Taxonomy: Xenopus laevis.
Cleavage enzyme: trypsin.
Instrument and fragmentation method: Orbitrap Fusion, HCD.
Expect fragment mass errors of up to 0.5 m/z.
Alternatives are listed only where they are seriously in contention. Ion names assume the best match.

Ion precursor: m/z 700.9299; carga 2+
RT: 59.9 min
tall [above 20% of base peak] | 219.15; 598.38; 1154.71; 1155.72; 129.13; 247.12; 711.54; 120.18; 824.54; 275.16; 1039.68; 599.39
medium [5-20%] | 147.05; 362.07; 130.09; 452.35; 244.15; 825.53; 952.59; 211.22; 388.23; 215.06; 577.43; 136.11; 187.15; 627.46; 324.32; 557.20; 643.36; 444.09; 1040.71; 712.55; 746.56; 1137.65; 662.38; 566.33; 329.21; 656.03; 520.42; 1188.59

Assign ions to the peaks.
147.05 y1, 275.16 y2, 388.23 y3, 598.38 y5, 711.54 y6, 824.54 y7, 952.59 y8, 1039.68 y9, 520.42 y9^2, 1154.71 y10, 627.46 y11^2, 247.12 b2, 362.07 b3, 129.13 y1-H2O, 1137.65 y10-NH3, 219.15 a2, 599.39 y5+i, 712.55 y6+i, 825.53 y7+i, 1040.71 y9+i, 1155.72 y10+i

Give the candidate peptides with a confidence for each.
FVDSQLLPLIKK (high, 99%)

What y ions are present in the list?
y1, y2, y3, y5, y6, y7, y8, y9, y10 and y11.

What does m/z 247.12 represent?
It is b2 at m/z 247.12: the first 2 residues (FV), charge 1+.

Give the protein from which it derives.
60S ribosomal protein L6 (rpl6.S, A0A8J0TXA4), residues 257 to 268; it is shared, with other genes numbering 1.

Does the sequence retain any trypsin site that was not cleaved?
1: after K11.